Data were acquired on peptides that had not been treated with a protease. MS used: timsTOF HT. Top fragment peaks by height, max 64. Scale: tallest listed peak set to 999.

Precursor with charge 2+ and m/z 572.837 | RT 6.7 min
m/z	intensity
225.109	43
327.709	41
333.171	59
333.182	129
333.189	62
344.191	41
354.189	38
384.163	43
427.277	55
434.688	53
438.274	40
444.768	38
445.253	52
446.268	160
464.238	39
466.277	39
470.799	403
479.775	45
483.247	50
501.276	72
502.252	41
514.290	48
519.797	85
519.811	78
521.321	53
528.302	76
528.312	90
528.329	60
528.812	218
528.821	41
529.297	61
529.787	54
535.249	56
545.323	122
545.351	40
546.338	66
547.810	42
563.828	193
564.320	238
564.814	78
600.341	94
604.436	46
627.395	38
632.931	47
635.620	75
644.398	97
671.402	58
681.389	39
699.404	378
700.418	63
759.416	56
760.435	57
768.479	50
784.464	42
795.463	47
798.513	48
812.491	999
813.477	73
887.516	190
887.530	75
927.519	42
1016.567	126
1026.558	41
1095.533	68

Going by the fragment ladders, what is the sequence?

Precursor m/z = 572.837, charge = 2+, neutral mass = 1143.659 Da.

In the y series, reading runs from the C-terminus and begins at water plus a proton (19.018):
y? 333.182: +314.164 = possibly K + W (order not shown)
y? 446.268: +113.086 = L/I
y? 545.323: +99.055 = V
y? 644.398: +99.075 = V
y? 759.416: +115.018 = D
y? 887.516: +128.100 = K
y? 1016.567: +129.051 = E
Whole peptide (MH+) minus the last y ion: 128.10 = K

b-ion ladder, read starting at the N-terminus, from a single proton (1.007):
b? 501.276: +500.269 = an unassigned stretch
b? 600.341: +99.065 = V
b? 699.404: +99.063 = V
b? 812.491: +113.087 = L/I
Difference between MH+ less water and the last b ion: 314.17 = possibly K + W (order not shown)

From these steps alone: KEKDVVL[314.164 Da]. I and L are not distinguished.

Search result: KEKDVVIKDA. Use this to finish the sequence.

314.164 = KDA (calculated 314.159)
Peptide mass: 1143.650 Da (calculated).

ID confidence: almost certain
Labelled peaks: 333.182 y3; 446.268 y4; 545.323 y5; 644.398 y6; 759.416 y7; 887.516 y8; 1016.567 y9; 501.276 b4; 600.341 b5; 699.404 b6; 812.491 b7; 470.799 b8++; 528.312 b9++; 528.302 y5-NH3; 483.247 b4-H2O; 681.389 b6-H2O; 795.463 b7-NH3; 519.797 b9-NH3++; 563.828 precursor-H2O++; 564.320 precursor-NH3++